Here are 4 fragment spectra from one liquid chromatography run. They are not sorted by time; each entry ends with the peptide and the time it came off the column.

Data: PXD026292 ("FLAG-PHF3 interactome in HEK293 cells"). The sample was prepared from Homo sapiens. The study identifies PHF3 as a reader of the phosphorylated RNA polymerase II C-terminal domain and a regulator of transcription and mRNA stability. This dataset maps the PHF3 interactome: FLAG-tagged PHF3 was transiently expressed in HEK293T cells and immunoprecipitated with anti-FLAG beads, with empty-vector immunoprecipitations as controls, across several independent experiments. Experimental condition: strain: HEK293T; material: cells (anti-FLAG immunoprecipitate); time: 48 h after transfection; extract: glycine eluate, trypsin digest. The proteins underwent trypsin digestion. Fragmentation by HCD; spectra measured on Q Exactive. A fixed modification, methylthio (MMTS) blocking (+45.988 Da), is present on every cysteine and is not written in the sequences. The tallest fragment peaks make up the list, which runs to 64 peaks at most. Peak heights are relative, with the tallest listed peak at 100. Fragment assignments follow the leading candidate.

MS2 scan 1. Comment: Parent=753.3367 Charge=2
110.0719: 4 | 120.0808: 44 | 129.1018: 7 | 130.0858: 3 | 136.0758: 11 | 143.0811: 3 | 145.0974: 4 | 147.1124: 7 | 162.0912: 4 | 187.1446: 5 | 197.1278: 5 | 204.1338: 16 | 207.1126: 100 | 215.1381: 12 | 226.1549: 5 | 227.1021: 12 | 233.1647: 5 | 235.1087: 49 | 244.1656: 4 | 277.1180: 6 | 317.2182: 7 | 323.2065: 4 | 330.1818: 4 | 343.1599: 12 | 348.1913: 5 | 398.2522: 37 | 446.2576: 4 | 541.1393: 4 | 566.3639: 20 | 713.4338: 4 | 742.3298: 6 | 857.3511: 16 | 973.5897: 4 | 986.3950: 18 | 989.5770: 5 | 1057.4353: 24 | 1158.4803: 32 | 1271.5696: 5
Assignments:
120.08	immonium F
129.10	y1-H2O
130.09	y1-NH3
147.11	y1
187.14	int. LT-CO
197.13	int. LT-H2O
204.13	y2
207.11	a2
215.14	int. LT
235.11	b2
277.12	int. FE
317.22	y3
330.18	b3-H2O
348.19	b3
446.26	y4
541.14	int. EDCF
742.33	y6
857.35	y7
986.40	y8
1057.44	y9
1158.48	y10
1271.57	y11
Ranked matches:
* SFLTAEDCFELGK: 99%
Eluted at 153.6 min

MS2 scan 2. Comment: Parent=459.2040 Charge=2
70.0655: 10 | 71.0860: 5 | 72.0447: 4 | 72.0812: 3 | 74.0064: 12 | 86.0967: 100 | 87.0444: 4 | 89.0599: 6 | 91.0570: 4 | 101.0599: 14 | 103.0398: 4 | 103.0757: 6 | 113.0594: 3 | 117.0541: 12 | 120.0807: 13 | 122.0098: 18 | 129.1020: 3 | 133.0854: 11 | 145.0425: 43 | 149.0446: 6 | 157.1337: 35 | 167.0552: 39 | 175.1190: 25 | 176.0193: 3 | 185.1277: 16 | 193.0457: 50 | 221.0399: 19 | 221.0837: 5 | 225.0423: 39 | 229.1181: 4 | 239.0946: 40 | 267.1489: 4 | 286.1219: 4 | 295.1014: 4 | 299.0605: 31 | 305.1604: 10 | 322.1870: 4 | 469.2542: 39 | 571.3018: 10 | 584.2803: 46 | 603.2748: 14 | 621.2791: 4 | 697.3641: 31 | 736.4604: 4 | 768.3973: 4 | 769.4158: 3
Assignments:
86.10	immonium L/I
120.08	immonium F
122.01	a1
157.13	int. AL-CO
175.12	y1
185.13	int. AL
193.05	a2
221.04	b2
229.12	int. LD
305.16	y2-NH3
322.19	y2
469.25	y3
584.28	y4
697.36	y5
768.40	y6
Ranked matches:
* CALDFFR: 99%
Eluted at 130.9 min

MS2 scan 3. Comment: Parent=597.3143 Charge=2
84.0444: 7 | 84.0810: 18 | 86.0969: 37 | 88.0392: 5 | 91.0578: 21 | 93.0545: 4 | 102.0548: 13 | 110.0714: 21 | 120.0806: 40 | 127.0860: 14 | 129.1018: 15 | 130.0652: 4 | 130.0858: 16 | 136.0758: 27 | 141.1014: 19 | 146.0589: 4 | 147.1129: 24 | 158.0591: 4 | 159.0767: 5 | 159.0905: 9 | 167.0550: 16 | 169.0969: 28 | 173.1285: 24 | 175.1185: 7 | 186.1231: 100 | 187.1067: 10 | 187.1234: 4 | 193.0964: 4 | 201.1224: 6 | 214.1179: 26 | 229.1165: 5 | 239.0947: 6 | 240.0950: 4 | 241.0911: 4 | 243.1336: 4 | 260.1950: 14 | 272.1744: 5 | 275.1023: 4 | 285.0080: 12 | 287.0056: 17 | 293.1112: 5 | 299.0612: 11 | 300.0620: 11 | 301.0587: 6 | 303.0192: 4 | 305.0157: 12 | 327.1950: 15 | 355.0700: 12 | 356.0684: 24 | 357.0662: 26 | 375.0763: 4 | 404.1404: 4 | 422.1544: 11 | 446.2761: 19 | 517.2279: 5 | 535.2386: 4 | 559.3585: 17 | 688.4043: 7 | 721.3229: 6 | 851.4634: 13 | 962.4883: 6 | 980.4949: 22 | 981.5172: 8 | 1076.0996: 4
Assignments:
84.04	immonium E-H2O
84.08	immonium K-NH3
86.10	immonium L/I
102.05	immonium E
129.10	y1-H2O
130.09	y1-NH3
136.08	immonium Y
147.11	y1
159.09	immonium W
186.12	a2
214.12	b2
260.20	y2
422.15	int. EYE
446.28	y3
535.24	int. EYEI
559.36	y4
688.40	y5
851.46	y6
962.49	y7-H2O
980.49	y7
Ranked matches:
* NVEYEIWLK: 99%
Eluted at 117.9 min

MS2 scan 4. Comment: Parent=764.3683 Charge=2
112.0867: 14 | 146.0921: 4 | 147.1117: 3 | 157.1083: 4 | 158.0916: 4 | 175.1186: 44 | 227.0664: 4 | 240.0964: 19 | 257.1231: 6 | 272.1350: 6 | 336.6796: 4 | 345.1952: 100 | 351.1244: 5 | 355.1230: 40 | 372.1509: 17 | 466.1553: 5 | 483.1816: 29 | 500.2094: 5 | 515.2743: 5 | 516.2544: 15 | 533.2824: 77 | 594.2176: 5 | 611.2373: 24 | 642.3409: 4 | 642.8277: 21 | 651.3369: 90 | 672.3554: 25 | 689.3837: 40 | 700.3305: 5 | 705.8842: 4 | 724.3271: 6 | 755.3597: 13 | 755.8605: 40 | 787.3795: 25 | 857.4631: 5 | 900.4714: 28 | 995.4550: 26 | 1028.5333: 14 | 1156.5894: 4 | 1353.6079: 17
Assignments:
112.09	immonium R-NH3
157.11	y1-H2O
158.09	y1-NH3
175.12	y1
227.07	b2
257.12	int. QQ
272.14	y2-NH3
355.12	b3
372.15	int. DQQ
466.16	b4-NH3
483.18	b4
500.21	int. DQQQ
515.27	y4-H2O
516.25	y4-NH3
533.28	y4
594.22	b5-NH3
611.24	b5
642.34	y10-H2O^2
642.83	y10-NH3^2
651.34	y10^2
672.36	y5-NH3
689.38	y5
700.33	y11-NH3^2
724.33	b6
755.36	prec-H2O^2
755.86	prec-NH3^2
787.38	y6-NH3
900.47	y7-NH3
995.46	b8
1028.53	y8-NH3
1156.59	y9-NH3
1353.61	b11
Ranked matches:
* [-17.0265]-QDQQQLDRPFNR: 99%
Eluted at 70.8 min